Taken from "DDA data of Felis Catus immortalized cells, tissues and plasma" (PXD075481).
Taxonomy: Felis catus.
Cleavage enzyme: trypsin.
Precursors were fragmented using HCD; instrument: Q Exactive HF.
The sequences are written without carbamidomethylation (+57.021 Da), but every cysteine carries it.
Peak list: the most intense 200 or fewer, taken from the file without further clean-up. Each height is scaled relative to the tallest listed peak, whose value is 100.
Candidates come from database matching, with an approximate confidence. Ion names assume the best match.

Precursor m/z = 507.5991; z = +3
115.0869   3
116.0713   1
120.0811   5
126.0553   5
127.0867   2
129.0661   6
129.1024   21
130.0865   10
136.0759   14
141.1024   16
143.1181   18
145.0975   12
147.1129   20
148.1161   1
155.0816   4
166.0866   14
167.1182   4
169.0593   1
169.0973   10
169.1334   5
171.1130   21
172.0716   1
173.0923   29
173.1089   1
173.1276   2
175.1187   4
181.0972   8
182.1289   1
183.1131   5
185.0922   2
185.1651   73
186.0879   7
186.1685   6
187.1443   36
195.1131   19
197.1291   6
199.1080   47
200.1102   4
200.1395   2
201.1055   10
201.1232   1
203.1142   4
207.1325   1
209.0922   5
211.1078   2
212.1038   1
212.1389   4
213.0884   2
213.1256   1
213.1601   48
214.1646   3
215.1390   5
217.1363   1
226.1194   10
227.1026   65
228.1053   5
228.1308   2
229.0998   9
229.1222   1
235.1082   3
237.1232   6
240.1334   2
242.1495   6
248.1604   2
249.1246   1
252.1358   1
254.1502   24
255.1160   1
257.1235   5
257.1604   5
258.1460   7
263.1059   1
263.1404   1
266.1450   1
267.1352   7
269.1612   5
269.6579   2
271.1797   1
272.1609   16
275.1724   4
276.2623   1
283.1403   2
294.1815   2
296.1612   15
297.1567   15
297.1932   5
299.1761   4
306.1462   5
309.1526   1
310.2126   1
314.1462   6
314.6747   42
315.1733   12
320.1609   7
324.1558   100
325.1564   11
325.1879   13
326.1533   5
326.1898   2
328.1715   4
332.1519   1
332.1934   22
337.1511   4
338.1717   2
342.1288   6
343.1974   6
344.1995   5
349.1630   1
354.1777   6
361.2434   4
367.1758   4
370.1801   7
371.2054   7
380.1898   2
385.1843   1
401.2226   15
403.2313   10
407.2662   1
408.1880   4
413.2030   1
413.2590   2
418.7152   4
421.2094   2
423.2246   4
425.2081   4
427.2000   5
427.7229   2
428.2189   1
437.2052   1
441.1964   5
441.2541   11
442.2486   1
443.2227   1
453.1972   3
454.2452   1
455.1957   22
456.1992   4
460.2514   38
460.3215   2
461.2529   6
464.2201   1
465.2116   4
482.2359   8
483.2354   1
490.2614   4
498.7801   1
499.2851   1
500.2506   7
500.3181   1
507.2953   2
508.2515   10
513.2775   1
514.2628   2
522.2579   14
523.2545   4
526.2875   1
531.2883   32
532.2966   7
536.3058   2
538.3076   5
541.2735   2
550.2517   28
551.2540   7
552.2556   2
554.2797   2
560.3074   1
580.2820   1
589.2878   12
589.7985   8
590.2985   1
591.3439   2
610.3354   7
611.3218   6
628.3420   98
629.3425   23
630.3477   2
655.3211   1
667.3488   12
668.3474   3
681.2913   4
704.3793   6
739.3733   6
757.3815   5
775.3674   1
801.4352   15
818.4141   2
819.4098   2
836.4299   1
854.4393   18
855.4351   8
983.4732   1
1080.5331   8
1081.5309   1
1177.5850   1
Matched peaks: y1 +K (147.1129) | y2 +Q (275.1724) | y3 +G (332.1934) | y4 +A (403.2313) | y5 +G (460.2514) | y6 +A (531.2883) | y6++ (266.1450) | y7 +P (628.3420) | y7++ (314.6747) | y8 +E (757.3815) | y9 +P (854.4393) | y9++ (427.7229) | y10 +E (983.4732) | y11 +P (1080.5331) | y12 +P (1177.5850) | b2 +VI (213.1601) | b4 +MP (441.2541) | b5 +P (538.3076) | b6 +E (667.3488) | y1-H2O (129.1024) | y1-NH3 (130.0865) | y2-H2O (257.1604) | y2-NH3 (258.1460) | y5-NH3 (443.2227) | y6-NH3 (514.2628) | y7-NH3 (611.3218) | y8-H2O (739.3733) | y9-H2O (836.4299) | y9-H2O++ (418.7152) | a2 (185.1651) | a4 (413.2590) | int GAG (186.0879) | int PAG (226.1194) | int AGQ (257.1235) | int PAGA (297.1567) | int PPE-H2O (306.1462) | int GAGQ (314.1462) | int PPE (324.1558) | int MPP (326.1533) | int PAGAG (354.1777) | int PPEP (421.2094) | int PEPE (453.1972) | int MPPE (455.1957) | int PAGAGQ (482.2359) | int PEPAGA (523.2545) | int PPEPE (550.2517) | y1 iso1 (148.1161) | a2 iso1 (186.1685) | b2 iso1 (214.1646) | y7++ iso1 (315.1733) | int PPE iso1 (325.1564) | int MPPE iso1 (456.1992) | y5 iso1 (461.2529) | int PAGAGQ iso1 (483.2354) | y6 iso1 (532.2966) | int PPEPE iso1 (551.2540) | int PPEPE iso2 (552.2556) | y7 iso1 (629.3425) | y7 iso2 (630.3477) | b6 iso1 (668.3474) | y9 iso1 (855.4351) | y11 iso1 (1081.5309)
ID: VIMPPEPEPAGAGQK
Certainty: 99%
Modified residues: none; Calculated monoisotopic mass: 1519.7705 Da; Explained intensity: 52%; Bond coverage: 13 of 14; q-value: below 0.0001; Organism: Felis catus; Measured neutral mass: 1519.775 Da; Residues the ladder does not order: V1-I2